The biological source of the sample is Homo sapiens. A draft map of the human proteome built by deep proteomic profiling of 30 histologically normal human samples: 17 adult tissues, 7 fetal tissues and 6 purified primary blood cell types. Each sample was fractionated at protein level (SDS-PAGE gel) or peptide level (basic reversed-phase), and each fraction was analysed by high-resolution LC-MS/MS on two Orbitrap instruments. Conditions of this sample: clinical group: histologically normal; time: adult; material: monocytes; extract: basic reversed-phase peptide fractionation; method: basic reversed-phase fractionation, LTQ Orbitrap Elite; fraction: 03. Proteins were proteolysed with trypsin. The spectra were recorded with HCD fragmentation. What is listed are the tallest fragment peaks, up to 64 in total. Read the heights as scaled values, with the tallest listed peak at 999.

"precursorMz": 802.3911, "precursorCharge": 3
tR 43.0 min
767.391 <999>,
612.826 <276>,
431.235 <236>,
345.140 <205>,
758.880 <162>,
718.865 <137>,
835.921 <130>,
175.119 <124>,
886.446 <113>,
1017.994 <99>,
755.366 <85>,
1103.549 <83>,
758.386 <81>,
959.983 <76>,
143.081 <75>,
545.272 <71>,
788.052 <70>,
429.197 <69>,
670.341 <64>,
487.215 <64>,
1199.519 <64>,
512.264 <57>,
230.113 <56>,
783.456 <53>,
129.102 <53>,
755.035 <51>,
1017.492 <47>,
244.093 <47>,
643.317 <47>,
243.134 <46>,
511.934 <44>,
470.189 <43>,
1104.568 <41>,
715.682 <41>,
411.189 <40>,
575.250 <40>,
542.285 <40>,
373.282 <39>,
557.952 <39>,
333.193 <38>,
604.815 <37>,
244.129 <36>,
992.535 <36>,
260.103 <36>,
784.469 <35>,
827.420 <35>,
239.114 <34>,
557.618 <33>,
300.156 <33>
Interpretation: (carb)-VTQDFTHPPDQSPLRPDAANR, probability 0.99
PTMs: carbamylation on the N-terminus
Theoretical neutral mass: 2404.1520 Da
Error: -0.2 ppm
Bond coverage: 13 of 20
Stretches of unproven order: Q11-R15, P16-D17, A18-N20
Assignments: 175.119 y1, 431.235 y4, 643.317 y6, 612.826 y11++, 670.341 y12++, 718.865 y13++, 767.391 y14++, 835.921 y15++, 886.446 y16++, 959.983 y17++, 1017.492 y18++, 755.035 y20+++, 143.081 b1, 244.129 b2, 487.215 b4, 992.535 y9-NH3, 758.386 y14-H2O++, 758.880 y14-NH3++, 470.189 b4-NH3, 230.113 int(TQ), 239.114 int(TH), 244.093 int(QD), 345.140 int(TQD), 755.366 y20+++ M+1, 1017.994 y18++ M+1